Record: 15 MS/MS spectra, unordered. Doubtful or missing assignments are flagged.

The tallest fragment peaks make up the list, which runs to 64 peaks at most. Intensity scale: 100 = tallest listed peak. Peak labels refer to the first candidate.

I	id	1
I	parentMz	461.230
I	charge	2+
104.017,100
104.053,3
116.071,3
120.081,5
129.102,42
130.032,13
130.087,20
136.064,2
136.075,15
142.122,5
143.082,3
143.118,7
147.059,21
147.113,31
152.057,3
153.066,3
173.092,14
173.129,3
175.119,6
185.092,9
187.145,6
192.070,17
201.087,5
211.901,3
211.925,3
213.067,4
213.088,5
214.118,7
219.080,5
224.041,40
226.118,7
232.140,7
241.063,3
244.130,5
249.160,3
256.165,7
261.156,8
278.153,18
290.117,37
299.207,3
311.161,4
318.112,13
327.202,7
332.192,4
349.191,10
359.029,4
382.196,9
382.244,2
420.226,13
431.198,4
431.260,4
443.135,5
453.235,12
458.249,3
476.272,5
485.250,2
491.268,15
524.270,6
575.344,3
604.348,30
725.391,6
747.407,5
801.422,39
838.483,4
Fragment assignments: 147.113 [y1], 278.153 [y2], 349.191 [y3], 420.226 [y4], 491.268 [y5], 604.348 [y6], 747.407 [y7], 318.112 [b2], 431.198 [b3], 129.102 [y1-H2O], 130.087 [y1-NH3], 147.059 [a1], 290.117 [a2], 214.118 [internal-AAA], 256.165 [internal-LAA], 327.202 [internal-LAAA], 104.053 [Imm-M]
Shortlist:
* C[+71.0371]E[+14.0157]LAAAMK - 40%

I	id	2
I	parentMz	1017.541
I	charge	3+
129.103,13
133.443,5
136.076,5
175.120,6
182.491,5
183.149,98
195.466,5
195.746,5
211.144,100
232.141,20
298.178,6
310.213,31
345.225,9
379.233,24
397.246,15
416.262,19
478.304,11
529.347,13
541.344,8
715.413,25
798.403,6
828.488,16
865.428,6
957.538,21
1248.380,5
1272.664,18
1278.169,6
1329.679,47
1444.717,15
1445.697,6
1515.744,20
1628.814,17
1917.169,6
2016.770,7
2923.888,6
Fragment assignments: 175.120 [y1], 232.141 [y2], 345.225 [y3], 416.262 [y4], 529.347 [y5], 715.413 [y7], 828.488 [y8], 957.538 [y9], 1272.664 [y12], 1329.679 [y13], 1444.717 [y14], 1515.744 [y15], 1628.814 [y16], 1278.169 [y25++], 211.144 [b2], 310.213 [b3], 397.246 [b4], 379.233 [b4-H2O], 478.304 [b5-H2O], 183.149 [a2]
Shortlist:
* PIVSVGDEVVKGEILADGPSMELGELALGR - 99%
PTMs: none | Backbone bonds with an ion: 17 of 29 | From protein: DNA-directed RNA polymerase subunit beta (rpoB, P37870) | Order taken from the database: P1-I2, G6-I14, P19-M21, G24-E25

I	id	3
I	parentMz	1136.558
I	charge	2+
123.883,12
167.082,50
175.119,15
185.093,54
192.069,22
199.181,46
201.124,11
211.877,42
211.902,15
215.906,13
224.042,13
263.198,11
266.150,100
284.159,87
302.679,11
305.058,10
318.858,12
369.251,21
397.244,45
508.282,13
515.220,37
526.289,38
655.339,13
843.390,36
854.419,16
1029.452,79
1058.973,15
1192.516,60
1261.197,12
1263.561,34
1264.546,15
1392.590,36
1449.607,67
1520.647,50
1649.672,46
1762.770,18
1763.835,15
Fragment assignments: 175.119 [y1], 515.220 [y5], 843.390 [y8], 1029.452 [y10], 1192.516 [y11], 1263.561 [y12], 1392.590 [y13], 1449.607 [y14], 1520.647 [y15], 1649.672 [y16], 1762.770 [y17], 199.181 [a2], 167.082 [internal-PS-H2O], 185.093 [internal-PS], 266.150 [internal-PSV-H2O], 284.159 [internal-PSV], 397.244 [internal-IPSV]
Shortlist:
* LIPSVLEAGEAYGETNIGN[Ammonia-loss]GER - 70%

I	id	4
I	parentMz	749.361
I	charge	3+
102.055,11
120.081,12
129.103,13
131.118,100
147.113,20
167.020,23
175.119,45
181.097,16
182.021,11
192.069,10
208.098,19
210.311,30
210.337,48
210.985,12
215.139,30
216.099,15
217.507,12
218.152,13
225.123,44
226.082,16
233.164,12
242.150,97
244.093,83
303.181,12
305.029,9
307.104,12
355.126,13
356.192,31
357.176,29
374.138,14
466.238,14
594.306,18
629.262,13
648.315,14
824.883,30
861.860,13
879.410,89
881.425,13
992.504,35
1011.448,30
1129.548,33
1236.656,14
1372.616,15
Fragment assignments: 175.119 [y1], 303.181 [y2], 466.238 [y3], 879.410 [y6], 992.504 [y7], 1129.548 [y8], 1372.616 [y10], 824.883 [y12++], 881.425 [y13++], 242.150 [b2], 356.192 [b3], 225.123 [b2-NH3], 216.099 [internal-NE-CO], 226.082 [internal-NE-H2O], 244.093 [internal-NE], 357.176 [internal-NEI], 102.055 [Imm-E], 120.081 [Imm-F]
Shortlist:
* IQNEIFENEHIC[+71.0371]KQ[-17.0265]YQR - 30%

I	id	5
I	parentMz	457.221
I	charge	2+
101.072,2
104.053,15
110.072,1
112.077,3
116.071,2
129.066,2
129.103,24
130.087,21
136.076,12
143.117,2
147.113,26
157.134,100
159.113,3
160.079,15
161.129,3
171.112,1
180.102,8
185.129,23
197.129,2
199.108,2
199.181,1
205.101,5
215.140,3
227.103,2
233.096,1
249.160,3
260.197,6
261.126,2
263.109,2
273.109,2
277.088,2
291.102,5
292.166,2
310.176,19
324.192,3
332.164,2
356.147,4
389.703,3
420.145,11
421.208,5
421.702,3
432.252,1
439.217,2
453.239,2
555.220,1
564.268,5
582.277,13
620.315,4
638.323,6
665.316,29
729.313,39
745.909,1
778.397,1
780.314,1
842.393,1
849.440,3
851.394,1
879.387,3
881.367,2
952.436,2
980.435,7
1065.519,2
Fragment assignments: 147.113 [y1], 310.176 [y2], 439.217 [y3], 582.277 [y4], 729.313 [y5], 842.393 [y6], 421.702 [y6++], 185.129 [b2], 332.164 [b3], 129.103 [y1-H2O], 130.087 [y1-NH3], 292.166 [y2-H2O], 421.208 [y3-H2O], 564.268 [y4-H2O], 665.316 [y5-CH4SO], 778.397 [y6-CH4SO], 389.703 [y6-CH4SO++], 157.134 [a2], 261.126 [internal-LM[Oxidation]], 273.109 [internal-E[Methyl]E], 291.102 [internal-M[Oxidation]E[Methyl]], 420.145 [internal-M[Oxidation]E[Methyl]E], 104.053 [Imm-M], 136.076 [Imm-Y]
Shortlist:
* ALM[Oxidation]E[Methyl]EYK - 85%
PTMs: oxidation on M3 and methylation on E4 | Backbone bonds with an ion: 6 of 6 | From protein: Probable fructose-bisphosphate aldolase (fbaA, P13243) | Order taken from the database: none

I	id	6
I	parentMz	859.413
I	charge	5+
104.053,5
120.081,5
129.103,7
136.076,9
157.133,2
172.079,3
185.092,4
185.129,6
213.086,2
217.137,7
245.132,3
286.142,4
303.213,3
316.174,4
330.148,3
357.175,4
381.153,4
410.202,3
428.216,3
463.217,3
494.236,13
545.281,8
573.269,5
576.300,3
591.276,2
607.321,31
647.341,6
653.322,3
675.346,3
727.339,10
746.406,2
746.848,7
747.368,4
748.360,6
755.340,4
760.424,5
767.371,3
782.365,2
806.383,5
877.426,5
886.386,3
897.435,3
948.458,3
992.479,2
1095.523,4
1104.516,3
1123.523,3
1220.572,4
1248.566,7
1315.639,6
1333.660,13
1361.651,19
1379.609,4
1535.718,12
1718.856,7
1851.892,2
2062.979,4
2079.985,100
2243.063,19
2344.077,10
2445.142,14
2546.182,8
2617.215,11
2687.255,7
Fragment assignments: no assignments
Shortlist: no reliable match

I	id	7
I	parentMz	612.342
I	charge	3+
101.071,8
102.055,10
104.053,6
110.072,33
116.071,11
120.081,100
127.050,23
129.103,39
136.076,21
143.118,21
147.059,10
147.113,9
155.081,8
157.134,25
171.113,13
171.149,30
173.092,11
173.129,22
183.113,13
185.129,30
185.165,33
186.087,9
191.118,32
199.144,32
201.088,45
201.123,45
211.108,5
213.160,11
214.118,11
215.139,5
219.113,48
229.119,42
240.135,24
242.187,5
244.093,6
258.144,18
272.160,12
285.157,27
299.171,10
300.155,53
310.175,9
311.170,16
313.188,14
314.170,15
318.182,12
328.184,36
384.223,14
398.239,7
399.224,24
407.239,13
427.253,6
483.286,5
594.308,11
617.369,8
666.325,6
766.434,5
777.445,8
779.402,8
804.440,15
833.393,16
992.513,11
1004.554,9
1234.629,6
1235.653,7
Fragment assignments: 147.113 [y1], 804.440 [y6], 1004.554 [y8], 219.113 [b2], 318.182 [b3], 129.103 [y1-H2O], 191.118 [a2], 101.071 [Imm-Q], 102.055 [Imm-E], 104.053 [Imm-M], 120.081 [Imm-F]
Shortlist:
* FAVLGLTESLMQE[Methyl]VRK - 20%
* FAVLGLTESLMQEVR[Methyl]K - 15%
These differ only in where the modification sits.

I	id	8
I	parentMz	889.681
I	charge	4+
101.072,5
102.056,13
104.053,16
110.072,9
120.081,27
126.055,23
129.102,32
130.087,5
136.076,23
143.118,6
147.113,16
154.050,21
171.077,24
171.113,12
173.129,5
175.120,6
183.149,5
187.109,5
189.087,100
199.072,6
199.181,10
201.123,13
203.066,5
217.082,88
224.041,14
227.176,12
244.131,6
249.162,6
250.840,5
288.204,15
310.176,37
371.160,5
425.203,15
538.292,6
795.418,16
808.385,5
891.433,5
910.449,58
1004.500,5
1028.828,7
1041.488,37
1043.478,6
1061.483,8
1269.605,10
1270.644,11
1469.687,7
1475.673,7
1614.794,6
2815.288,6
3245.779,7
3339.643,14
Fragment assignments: 147.113 [y1], 310.176 [y2], 425.203 [y3], 538.292 [y4], 795.418 [y7], 910.449 [y8], 1041.488 [y9], 1269.605 [y11], 3339.643 [y30], 217.082 [b2], 808.385 [b15++], 129.102 [y1-H2O], 130.087 [y1-NH3], 199.072 [b2-H2O], 189.087 [a2], 143.118 [internal-GI-CO], 171.113 [internal-GI], 173.129 [internal-TV-CO], 187.109 [internal-SV], 201.123 [internal-TV], 203.066 [internal-SD], 244.131 [internal-DK], 101.072 [Imm-Q], 102.056 [Imm-E], 104.053 [Imm-M], 110.072 [Imm-H], 120.081 [Imm-F], 136.076 [Imm-Y]
Shortlist:
* SESDSVFDQHGITVLVDKESLDIMN[Deamidated]GTVIDYK - 90%
PTMs: deamidation on N25 | Backbone bonds with an ion: 10 of 31 | From protein: Uncharacterized protein SufA (sufA, O32113) | Order taken from the database: S1-E2, S3-L15, V16-L21, D22-I23, G26-V28

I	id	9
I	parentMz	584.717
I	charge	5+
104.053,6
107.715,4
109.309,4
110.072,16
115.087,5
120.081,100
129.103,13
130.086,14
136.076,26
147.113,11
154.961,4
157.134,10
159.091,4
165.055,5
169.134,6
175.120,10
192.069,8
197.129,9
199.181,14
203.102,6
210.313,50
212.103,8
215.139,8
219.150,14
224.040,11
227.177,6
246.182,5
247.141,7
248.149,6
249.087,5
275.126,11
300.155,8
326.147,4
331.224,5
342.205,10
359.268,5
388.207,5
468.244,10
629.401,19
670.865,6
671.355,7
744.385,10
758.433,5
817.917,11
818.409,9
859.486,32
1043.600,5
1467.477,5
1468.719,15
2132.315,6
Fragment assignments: 147.113 [y1], 246.182 [y2], 359.268 [y3], 629.401 [y6], 758.433 [y7], 859.486 [y8], 1043.600 [y10], 275.126 [b2], 388.207 [b3], 670.865 [b12++], 744.385 [b13++], 817.917 [b14++], 129.103 [y1-H2O], 130.086 [y1-NH3], 197.129 [internal-IT-H2O], 199.181 [internal-II-CO], 215.139 [internal-IT], 227.177 [internal-II], 104.053 [Imm-M], 110.072 [Imm-H], 120.081 [Imm-F]
Shortlist:
* HHIIPDRIEAGTFM[Oxidation]VAAAITEGNVLVK selected as M+1 - 90%
PTMs: oxidation on M14 | Backbone bonds with an ion: 12 of 26 | From protein: UDP-N-acetylglucosamine 1-carboxyvinyltransferase 1 (murAA, P70965) | Order taken from the database: I4-T12, V15-A17, A18-I19, G22-V24

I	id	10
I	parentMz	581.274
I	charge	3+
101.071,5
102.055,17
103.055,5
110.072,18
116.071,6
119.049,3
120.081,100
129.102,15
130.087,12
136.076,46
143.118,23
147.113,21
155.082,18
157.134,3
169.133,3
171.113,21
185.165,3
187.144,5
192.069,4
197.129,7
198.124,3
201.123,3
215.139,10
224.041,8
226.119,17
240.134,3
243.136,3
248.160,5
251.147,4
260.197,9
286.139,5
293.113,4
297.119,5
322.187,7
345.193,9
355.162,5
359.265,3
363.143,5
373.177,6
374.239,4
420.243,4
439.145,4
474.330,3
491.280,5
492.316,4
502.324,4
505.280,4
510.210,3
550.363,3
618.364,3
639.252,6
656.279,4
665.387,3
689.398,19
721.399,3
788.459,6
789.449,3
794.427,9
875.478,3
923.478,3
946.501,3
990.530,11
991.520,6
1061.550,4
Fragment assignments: 147.113 [y1], 260.197 [y2], 359.265 [y3], 502.324 [y4], 665.387 [y5], 794.427 [y6], 923.478 [y7], 656.279 [b5], 129.102 [y1-H2O], 130.087 [y1-NH3], 363.143 [b3-NH3], 510.210 [b4-NH3], 639.252 [b5-NH3], 101.071 [a1], 215.139 [internal-E[Methyl]V-CO], 243.136 [internal-E[Methyl]V], 293.113 [internal-EY], 102.055 [Imm-E], 110.072 [Imm-H], 120.081 [Imm-F], 136.076 [Imm-Y]
Shortlist:
* QNHFEYEEYE[Methyl]VLK - 90%
PTMs: methylation on E10 | Backbone bonds with an ion: 8 of 12 | From protein: Uncharacterized ABC transporter ATP-binding protein YkpA (ykpA, O31716) | Order taken from the database: Q1-E5

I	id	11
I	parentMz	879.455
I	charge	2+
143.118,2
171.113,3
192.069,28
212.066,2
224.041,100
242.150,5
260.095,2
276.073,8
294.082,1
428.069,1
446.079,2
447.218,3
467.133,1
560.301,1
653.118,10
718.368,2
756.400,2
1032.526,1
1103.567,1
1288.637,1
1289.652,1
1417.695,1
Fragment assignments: 447.218 [y4], 560.301 [y5], 718.368 [y7], 1032.526 [y10], 1103.567 [y11], 1288.637 [y13], 1417.695 [y14], 171.113 [b2], 242.150 [b3], 143.118 [a2]
Shortlist:
* GLAVEANASNISALN[Deamidated]GQK - 80%
* GLAVEANASNISALNGQ[Deamidated]K - 5%
These differ only in where the modification sits.
From protein: Large ribosomal subunit protein bL9 (rplI, P37437)

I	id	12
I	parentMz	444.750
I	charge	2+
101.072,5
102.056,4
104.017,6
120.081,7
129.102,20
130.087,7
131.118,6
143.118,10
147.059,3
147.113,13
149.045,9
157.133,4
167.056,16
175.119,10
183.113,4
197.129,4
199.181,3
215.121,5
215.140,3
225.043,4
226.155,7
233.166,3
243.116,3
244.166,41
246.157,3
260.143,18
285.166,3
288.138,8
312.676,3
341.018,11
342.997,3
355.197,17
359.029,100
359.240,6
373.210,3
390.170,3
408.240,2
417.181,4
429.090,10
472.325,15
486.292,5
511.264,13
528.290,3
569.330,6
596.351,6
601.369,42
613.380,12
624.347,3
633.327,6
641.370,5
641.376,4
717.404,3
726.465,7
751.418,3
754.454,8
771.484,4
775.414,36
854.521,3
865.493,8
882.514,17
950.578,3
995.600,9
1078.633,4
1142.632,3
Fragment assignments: 175.119 [y1], 246.157 [y2], 359.240 [y3], 472.325 [y4], 601.369 [y5], 775.414 [y6], 288.138 [b2], 417.181 [b3], 260.143 [a2], 102.056 [Imm-E]
Shortlist:
* LC[+71.0371]ELLAR - 85%
From protein: Uncharacterized protein YuxH (yuxH, P14203)

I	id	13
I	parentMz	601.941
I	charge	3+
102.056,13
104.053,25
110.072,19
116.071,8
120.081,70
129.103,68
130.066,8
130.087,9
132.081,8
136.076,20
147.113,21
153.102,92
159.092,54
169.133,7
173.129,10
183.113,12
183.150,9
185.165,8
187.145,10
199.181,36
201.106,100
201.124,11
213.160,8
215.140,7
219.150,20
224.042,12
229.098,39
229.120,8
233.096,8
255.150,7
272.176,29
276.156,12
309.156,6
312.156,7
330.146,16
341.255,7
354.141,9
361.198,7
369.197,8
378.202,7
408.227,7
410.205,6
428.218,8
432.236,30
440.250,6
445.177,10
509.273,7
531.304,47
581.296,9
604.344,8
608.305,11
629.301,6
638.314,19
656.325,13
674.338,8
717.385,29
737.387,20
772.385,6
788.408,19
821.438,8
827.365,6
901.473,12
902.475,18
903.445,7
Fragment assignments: no assignments
Shortlist: no peptide assigned

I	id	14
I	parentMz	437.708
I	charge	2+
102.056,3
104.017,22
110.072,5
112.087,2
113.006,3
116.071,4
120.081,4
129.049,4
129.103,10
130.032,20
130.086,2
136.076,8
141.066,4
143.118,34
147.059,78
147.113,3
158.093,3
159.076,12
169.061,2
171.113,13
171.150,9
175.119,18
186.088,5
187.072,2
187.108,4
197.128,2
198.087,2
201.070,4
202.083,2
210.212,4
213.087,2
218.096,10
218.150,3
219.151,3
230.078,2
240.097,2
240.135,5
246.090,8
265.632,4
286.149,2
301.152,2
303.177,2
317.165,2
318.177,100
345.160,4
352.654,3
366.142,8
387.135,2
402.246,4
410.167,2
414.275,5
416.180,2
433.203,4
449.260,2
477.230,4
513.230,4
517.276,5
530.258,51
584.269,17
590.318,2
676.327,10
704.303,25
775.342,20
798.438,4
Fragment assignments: 175.119 [y1], 318.177 [y2], 433.203 [y3], 530.258 [y4], 265.632 [y4++], 704.303 [y5], 352.654 [y5++], 775.342 [y6], 171.113 [b2], 345.160 [b3], 158.093 [y1-NH3], 301.152 [y2-NH3], 416.180 [y3-NH3], 513.230 [y4-NH3], 143.118 [a2], 317.165 [a3], 213.087 [internal-PD], 218.096 [internal-AC[+71.0371]-CO], 246.090 [internal-AC[+71.0371]], 387.135 [internal-C[+71.0371]PD], 112.087 [Imm-R-NH3]
Shortlist:
* VAC[+71.0371]PDE[+14.0157]R - 40%

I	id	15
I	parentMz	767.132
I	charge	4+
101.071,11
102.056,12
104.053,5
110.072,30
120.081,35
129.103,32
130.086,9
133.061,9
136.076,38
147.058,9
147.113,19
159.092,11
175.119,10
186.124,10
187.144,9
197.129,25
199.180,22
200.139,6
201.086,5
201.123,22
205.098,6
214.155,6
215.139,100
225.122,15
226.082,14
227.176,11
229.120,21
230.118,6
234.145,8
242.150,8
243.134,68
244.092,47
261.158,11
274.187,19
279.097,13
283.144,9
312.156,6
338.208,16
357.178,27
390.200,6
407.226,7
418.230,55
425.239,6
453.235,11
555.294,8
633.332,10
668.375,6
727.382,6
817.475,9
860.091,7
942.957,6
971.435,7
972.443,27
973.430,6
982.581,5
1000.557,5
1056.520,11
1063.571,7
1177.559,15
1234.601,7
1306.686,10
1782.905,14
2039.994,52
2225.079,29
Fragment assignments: 147.113 [y1], 234.145 [y2], 418.230 [y4], 555.294 [y5], 668.375 [y6], 2225.079 [y20], 1177.559 [y21++], 243.134 [b2], 129.103 [y1-H2O], 130.086 [y1-NH3], 390.200 [y7-H2O++], 225.122 [b2-H2O], 338.208 [b3-H2O], 453.235 [b4-H2O], 102.056 [a1], 215.139 [a2], 244.092 [internal-N[+0.9840]AG], 357.178 [internal-LDQ], 101.071 [Imm-Q], 110.072 [Imm-H]
Shortlist:
* ELLDQLEN[+0.9840]AGVEIRGDELVC[+71.0371]ELHPSSK - 30%

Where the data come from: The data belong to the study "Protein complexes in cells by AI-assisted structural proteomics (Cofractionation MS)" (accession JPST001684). Origin (species): Bacillus subtilis subsp. subtilis str. 168. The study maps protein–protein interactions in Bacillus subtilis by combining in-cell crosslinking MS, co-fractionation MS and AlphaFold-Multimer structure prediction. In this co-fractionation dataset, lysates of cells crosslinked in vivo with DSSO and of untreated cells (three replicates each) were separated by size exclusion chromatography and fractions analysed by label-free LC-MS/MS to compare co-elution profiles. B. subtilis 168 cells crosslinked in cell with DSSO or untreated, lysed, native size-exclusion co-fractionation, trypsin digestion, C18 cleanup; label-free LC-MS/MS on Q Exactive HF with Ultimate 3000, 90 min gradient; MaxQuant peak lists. The proteins underwent trypsin digestion.